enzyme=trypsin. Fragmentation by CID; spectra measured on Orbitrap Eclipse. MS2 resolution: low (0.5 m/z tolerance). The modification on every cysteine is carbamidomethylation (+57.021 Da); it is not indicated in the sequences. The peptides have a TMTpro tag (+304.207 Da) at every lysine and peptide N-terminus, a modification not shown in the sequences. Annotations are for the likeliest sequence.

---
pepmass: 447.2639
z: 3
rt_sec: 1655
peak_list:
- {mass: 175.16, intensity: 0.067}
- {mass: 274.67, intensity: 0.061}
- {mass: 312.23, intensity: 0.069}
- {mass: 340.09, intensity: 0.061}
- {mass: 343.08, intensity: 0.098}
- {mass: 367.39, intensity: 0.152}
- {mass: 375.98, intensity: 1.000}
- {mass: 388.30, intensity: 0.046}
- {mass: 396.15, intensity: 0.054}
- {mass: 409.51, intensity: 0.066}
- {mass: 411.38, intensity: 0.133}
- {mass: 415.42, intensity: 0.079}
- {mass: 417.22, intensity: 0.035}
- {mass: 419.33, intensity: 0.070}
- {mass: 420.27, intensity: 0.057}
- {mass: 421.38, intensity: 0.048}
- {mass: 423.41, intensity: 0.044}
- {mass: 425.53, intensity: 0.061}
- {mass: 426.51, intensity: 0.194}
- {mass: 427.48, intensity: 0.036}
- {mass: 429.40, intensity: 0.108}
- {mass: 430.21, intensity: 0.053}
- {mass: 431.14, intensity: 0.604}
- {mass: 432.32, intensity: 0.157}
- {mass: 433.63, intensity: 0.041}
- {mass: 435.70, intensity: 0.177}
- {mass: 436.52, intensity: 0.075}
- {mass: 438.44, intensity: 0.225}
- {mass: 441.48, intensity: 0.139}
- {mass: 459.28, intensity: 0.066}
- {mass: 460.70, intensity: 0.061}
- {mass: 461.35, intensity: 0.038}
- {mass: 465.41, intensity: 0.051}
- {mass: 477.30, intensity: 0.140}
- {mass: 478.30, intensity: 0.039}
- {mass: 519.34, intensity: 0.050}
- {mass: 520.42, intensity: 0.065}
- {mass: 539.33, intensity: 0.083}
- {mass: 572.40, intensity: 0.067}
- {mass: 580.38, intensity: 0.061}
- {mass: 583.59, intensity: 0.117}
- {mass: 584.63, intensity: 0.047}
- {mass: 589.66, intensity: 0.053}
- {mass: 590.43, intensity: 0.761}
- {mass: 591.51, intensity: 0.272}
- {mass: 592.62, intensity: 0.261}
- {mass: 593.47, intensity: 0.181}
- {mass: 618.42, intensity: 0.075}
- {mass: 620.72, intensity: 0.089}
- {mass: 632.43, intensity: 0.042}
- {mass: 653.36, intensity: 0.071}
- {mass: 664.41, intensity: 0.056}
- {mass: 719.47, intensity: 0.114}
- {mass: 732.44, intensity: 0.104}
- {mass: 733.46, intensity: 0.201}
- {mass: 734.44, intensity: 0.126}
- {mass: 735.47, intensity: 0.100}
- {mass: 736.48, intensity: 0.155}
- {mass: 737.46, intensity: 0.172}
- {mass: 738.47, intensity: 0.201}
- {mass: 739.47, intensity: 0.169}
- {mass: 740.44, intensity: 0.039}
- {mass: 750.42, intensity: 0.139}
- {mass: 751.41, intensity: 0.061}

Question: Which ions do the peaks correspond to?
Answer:
  175.16 y1 +R
  312.23 y2 +H
  411.38 y3 +V
  539.33 y4 +Q
  653.36 y5 +N
  750.42 y6 +P
  375.98 y6++
  477.30 b2 +AT
  590.43 b3 +L
  583.59 b8++
  459.28 b2-H2O
  572.40 b3-H2O
  441.48 p-H2O+++
  478.30 b2 13C
  591.51 b3 13C
  751.41 y6 13C

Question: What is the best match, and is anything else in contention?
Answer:
1) ATLPNQVHR (high, 99%)

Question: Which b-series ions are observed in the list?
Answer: b2, b3 and b8.

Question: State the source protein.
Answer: Septin-4 (SEPTIN4, O43236), residues 128 to 136 (other genes whose proteins hold it: 1).